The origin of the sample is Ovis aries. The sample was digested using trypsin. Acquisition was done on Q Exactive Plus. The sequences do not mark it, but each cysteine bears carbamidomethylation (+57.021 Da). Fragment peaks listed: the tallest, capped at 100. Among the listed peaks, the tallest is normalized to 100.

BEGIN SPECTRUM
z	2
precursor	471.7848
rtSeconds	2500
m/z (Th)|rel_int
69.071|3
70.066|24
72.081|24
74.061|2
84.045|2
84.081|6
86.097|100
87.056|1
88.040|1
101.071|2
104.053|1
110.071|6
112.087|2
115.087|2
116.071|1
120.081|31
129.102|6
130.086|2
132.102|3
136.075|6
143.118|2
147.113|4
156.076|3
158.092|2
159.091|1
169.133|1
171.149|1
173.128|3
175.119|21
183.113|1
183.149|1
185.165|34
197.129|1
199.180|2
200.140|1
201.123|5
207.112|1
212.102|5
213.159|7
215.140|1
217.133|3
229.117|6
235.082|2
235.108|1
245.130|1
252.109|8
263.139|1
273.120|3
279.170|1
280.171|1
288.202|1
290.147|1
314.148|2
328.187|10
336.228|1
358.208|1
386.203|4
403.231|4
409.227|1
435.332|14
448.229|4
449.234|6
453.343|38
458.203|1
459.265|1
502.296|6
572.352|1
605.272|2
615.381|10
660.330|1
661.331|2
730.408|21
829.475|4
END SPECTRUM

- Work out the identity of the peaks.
  72.08,Imm-V
84.05,Imm-Q-NH3
84.08,Imm-K-NH3
86.10,Imm-L/I
88.04,Imm-D
101.07,Imm-Q
129.10,y1-H2O
130.09,y1-NH3
147.11,y1
185.17,a2
201.12,internal LD-CO
213.16,b2
229.12,internal LD
328.19,b3
502.30,y4
615.38,y5
730.41,y6

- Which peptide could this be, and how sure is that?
  VLDLQQVK
P(correct): 90%

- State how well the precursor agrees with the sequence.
  The calculated value is m/z 471.7846, and the resulting error is +0.5 ppm.

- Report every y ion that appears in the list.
  y1, y4, y5 and y6.